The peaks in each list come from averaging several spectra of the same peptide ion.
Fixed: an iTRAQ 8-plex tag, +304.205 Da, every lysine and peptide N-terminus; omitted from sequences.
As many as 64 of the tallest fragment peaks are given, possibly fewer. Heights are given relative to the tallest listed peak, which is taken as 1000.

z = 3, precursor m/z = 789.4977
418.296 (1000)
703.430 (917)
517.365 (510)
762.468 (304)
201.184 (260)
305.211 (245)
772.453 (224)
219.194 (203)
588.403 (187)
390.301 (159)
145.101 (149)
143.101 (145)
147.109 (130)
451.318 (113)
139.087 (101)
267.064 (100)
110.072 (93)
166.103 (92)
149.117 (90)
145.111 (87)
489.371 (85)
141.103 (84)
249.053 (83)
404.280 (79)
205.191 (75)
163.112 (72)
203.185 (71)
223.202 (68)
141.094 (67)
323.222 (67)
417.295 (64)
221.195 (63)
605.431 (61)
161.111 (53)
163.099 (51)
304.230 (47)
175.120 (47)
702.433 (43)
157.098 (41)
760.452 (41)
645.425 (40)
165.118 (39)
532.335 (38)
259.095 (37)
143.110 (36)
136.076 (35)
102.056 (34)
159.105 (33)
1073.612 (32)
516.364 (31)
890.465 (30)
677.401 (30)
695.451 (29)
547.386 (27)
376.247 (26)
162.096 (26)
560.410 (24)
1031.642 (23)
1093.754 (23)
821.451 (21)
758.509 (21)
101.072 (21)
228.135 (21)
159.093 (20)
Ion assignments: 451.318 y(1)+; 1093.754 y(4)+; 547.386 y(4)++; 404.280 b(1)+; 532.335 b(2)+; 645.425 b(3)+; 758.509 b(4)+; 1073.612 b(7)+; 101.072 imm Q; 102.056 imm E; 305.211 cleaved tag
Candidate: VQLLEGEVTPLKK 99%
PTMs: only the fixed ones
Chemical formula: C87[13C]21H188N25[15N]3O29
Explained intensity: 10%
Backbone bonds with an ion: 7 of 12
Protein's organism: Escherichia coli

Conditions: The origin of the sample is Escherichia coli. Acquired with HCD fragmentation.